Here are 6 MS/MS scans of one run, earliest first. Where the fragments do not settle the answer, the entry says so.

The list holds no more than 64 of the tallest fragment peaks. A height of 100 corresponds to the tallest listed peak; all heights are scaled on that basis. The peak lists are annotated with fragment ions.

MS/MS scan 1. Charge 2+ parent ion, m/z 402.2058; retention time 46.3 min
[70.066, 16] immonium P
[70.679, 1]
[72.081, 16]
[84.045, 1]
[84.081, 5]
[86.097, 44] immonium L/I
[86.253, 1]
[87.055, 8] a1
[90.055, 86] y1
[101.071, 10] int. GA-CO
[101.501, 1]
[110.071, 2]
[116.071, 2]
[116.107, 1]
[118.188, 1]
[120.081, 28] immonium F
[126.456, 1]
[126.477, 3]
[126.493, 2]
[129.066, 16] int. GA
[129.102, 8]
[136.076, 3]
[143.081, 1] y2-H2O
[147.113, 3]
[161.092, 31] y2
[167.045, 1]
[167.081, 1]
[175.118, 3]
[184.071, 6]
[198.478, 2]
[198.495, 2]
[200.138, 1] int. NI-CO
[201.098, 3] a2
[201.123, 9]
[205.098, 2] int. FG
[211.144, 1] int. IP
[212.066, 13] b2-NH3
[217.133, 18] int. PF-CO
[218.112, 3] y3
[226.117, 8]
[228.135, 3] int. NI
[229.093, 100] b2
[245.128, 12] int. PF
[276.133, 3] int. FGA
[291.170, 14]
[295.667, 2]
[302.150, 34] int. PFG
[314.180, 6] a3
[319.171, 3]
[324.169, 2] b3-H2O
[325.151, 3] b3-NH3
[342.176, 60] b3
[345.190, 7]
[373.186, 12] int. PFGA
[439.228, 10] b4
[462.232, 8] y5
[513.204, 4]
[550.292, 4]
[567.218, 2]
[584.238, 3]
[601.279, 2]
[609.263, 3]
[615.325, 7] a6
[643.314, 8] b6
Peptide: NNIPFGAA
Confidence: 0.98
Chemical formula: C36H54N10O11 | Specificity: one end was not made by the enzyme

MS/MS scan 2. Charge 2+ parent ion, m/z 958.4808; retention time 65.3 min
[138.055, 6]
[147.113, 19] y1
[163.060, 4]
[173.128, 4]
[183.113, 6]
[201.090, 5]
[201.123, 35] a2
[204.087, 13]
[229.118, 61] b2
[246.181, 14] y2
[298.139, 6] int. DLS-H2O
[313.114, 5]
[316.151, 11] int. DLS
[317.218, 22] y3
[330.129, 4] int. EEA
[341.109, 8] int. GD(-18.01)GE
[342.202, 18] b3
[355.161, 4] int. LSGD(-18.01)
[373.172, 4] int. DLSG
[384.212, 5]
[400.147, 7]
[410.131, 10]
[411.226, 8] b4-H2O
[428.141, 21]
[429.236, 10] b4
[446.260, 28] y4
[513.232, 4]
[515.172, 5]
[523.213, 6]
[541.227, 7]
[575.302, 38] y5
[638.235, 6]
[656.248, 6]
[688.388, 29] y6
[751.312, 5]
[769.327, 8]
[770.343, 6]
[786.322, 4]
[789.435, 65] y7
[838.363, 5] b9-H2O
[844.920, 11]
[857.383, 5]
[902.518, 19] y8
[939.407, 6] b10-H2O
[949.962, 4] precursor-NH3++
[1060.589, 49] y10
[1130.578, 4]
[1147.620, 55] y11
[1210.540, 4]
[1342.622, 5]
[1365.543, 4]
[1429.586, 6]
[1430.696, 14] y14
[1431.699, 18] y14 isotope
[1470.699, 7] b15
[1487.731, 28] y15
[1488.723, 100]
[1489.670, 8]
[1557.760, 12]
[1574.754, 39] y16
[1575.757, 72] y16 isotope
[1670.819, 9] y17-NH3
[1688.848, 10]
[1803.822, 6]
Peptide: LDLSGD(-18.01)GESTGLTLEEAVK
Confidence: 0.75
Other candidates: LDLSGDGE(-18.01)STGLTLEEAVK, 0.10; something else, 0.15
The doubt is over which residue is modified.

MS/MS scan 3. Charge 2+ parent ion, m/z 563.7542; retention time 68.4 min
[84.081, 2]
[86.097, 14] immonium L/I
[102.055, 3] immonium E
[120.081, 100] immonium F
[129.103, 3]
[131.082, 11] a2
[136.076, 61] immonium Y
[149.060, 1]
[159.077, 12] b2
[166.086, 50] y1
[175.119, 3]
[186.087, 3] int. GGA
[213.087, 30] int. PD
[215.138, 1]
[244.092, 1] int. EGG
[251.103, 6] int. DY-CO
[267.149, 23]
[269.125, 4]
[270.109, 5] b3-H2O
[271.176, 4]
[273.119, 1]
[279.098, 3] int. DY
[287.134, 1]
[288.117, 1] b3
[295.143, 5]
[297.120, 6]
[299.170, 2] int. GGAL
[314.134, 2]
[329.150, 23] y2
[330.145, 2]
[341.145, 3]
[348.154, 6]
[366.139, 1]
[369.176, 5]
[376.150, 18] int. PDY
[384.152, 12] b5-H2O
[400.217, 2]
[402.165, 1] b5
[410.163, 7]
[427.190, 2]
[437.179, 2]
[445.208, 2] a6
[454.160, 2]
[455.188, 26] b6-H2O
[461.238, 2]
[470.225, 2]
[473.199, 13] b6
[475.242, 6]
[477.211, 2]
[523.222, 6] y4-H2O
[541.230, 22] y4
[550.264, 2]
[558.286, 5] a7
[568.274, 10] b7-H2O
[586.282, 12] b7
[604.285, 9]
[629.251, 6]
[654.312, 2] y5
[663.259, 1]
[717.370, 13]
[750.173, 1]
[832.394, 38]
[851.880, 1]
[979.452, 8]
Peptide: SAEGGALPDYF
Confidence: 0.99
Chemical formula: C51H71N11O18 | Specificity: one end was not made by the enzyme

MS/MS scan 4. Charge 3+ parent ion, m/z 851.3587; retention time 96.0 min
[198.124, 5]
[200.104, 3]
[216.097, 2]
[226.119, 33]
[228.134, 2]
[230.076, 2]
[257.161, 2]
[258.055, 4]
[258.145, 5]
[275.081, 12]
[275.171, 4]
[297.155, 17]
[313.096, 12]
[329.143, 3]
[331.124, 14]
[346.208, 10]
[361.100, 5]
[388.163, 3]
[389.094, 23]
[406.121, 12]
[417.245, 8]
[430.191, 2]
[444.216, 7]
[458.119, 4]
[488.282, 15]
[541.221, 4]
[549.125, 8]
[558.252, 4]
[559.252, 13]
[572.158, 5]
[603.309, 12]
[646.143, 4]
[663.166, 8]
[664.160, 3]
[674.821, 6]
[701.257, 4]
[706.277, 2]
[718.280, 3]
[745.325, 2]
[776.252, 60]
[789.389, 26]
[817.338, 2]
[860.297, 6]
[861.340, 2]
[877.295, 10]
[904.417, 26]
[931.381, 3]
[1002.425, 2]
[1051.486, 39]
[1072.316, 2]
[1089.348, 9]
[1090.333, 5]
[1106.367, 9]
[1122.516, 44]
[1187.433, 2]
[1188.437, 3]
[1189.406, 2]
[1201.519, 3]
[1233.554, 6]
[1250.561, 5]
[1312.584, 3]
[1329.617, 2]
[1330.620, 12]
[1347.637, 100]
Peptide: no confident match

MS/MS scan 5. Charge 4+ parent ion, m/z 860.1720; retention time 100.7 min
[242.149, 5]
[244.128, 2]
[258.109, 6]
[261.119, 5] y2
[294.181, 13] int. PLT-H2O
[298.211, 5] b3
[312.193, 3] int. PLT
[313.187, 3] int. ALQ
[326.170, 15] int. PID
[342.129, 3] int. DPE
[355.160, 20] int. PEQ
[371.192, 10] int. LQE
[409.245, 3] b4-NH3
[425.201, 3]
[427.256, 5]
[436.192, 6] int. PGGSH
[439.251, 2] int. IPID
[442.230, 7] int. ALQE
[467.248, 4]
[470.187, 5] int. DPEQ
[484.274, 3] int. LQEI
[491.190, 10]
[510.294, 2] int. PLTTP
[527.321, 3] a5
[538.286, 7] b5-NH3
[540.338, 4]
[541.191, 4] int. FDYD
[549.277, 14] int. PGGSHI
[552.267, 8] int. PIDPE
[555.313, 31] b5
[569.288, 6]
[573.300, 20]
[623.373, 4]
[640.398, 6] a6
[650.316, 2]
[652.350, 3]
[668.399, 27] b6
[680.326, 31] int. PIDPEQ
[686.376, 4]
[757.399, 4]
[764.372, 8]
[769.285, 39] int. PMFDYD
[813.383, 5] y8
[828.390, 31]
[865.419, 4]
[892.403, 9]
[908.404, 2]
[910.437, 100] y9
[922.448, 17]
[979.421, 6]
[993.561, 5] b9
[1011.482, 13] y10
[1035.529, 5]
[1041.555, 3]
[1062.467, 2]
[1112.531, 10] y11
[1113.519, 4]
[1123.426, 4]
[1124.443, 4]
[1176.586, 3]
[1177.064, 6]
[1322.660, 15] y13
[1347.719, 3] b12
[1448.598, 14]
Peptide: LALQEIPIDPEQPMFDYDPLTTPGGSHITNQ
Confidence: 0.90
Chemical formula: C153H233N37O51S | Specificity: one end was not made by the enzyme

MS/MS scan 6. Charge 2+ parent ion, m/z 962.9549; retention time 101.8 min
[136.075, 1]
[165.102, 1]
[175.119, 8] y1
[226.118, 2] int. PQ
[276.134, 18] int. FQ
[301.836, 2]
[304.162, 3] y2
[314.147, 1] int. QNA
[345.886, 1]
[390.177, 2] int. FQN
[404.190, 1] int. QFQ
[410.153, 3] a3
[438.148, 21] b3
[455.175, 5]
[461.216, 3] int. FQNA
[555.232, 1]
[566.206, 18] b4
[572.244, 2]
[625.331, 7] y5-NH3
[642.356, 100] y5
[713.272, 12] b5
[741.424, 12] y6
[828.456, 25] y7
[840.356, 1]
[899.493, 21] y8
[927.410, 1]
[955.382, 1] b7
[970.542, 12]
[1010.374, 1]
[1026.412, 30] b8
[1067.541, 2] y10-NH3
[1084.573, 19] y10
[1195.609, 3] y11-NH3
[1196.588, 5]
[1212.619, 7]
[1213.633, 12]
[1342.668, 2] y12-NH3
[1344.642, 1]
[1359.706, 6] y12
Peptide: C(+39.99)FFQFQNAASVPQLER
Confidence: 0.70
Other candidates: something else, 0.30

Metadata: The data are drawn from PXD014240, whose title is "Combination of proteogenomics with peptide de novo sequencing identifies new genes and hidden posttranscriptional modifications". The sample material stems from Sordaria macrospora. Recorded for this sample: strain: R19027 (wild type); genotype: wild type; genome: PRJNA391581; material: mycelium; time: 7 days; medium: BMM liquid medium; method: trypsin digestion, pH 8. Digested with trypsin.